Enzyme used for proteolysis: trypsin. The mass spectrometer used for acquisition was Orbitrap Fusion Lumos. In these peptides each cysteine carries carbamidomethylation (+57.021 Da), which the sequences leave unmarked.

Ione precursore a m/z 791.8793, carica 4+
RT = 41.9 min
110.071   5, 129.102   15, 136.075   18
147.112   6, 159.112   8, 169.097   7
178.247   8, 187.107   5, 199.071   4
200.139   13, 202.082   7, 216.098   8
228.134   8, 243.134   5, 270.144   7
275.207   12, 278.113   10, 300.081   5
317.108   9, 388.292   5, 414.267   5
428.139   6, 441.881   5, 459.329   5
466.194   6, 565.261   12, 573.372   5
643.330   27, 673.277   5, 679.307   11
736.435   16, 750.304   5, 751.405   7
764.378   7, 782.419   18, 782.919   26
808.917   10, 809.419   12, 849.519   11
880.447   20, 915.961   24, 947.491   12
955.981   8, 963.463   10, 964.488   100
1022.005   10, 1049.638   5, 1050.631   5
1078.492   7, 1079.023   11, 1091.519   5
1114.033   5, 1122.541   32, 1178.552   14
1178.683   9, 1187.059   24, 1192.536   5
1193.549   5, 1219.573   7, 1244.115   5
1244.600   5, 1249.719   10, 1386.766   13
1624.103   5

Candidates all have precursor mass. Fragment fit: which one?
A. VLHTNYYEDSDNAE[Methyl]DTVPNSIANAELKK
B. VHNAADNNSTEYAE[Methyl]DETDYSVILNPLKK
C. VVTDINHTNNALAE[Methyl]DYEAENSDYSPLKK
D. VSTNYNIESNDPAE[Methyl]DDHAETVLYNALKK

Option D: VSTNYNIESNDPAE[Methyl]DDHAETVLYNALKK.

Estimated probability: 85%
What each peak is: y1 (147.11); y2 (275.21); y3 (388.29); y4 (459.33); y5 (573.37); y6 (736.44); y7 (849.52); y9 (1049.64); y10 (1178.68); y11 (1249.72); y12 (1386.77); y13²⁺ (751.41); y14²⁺ (808.92); y15²⁺ (880.45); y16²⁺ (915.96); y17²⁺ (964.49); y17³⁺ (643.33); y18²⁺ (1022.01); y19²⁺ (1079.02); y20²⁺ (1122.54); y21²⁺ (1187.06); b2 (187.11); b5 (565.26); b6 (679.31); y1-H2O (129.10); y17-NH3²⁺ (955.98); y20-NH3²⁺ (1114.03); y21-NH3²⁺ (1178.55); b2-H2O (169.10); b3-H2O (270.14); a2 (159.11); int NI-CO (200.14); int SN (202.08); int TN (216.10); int NI (228.13); int IE (243.13); int NY (278.11); int SND (317.11); int STNY (466.19); immonium H (110.07); immonium Y (136.08); y14²⁺ isotope (809.42)